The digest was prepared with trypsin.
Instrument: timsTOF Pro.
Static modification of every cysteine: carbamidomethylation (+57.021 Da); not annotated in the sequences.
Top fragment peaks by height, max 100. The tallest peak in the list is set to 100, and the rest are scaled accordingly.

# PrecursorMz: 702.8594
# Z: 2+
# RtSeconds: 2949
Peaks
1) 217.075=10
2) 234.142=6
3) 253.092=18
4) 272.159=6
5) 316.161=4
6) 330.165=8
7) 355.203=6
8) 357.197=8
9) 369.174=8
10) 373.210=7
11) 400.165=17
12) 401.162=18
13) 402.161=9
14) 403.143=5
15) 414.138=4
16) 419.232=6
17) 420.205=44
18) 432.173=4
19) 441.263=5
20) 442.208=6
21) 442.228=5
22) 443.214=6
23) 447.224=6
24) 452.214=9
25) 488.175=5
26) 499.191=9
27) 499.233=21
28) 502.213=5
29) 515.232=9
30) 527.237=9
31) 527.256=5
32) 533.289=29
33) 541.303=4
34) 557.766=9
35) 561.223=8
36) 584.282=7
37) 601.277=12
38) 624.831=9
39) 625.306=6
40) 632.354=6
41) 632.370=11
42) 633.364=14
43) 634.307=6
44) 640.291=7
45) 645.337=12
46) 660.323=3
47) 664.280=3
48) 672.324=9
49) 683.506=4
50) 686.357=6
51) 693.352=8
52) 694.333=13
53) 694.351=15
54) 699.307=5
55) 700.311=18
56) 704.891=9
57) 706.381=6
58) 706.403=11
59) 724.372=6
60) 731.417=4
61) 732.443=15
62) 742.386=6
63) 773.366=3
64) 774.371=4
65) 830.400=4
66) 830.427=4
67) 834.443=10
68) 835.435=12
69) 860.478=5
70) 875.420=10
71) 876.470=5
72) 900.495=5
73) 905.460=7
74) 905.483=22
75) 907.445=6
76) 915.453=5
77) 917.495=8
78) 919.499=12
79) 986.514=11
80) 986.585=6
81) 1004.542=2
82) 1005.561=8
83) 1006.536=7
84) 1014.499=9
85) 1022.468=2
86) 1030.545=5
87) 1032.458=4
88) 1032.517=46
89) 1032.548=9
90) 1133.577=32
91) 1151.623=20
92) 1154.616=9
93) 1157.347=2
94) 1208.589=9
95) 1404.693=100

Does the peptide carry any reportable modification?
No, nothing to report.

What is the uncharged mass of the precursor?
Subtract 1.00728 from the m/z and multiply the result by 2: 1403.704 Da.

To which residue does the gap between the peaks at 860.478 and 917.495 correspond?
The gap comes to 57.017. The residue that fits is glycine (G), residue mass 57.021.

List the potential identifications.
- GTITDGEVVLDASK, probability 0.90

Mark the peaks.
234.142 y2, 420.205 y4, 533.289 y5, 632.354 y6, 731.417 y7, 860.478 y8, 917.495 y9, 1032.517 y10, 1133.577 y11, 272.159 b3, 373.210 b4, 773.366 b8, 1014.499 y10-18, 355.203 b4-18, 527.237 b6-18, 694.351 precursor-17(2+), 330.165 ITD internal, 401.162 DGEV internal, 403.143 TDGE internal

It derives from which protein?
Hypothetical lipoprotein (Fjoh_0546, A5FMJ3), residues 44 to 57.

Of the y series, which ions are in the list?
y2, y4, y5, y6, y7, y8, y9, y10 and y11.

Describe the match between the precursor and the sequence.
From the calculated m/z, 702.8645, an error of -7.2 ppm follows.

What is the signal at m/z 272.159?
Peak m/z 272.159 -> b3: the first 3 residues (GTI), charge 1+.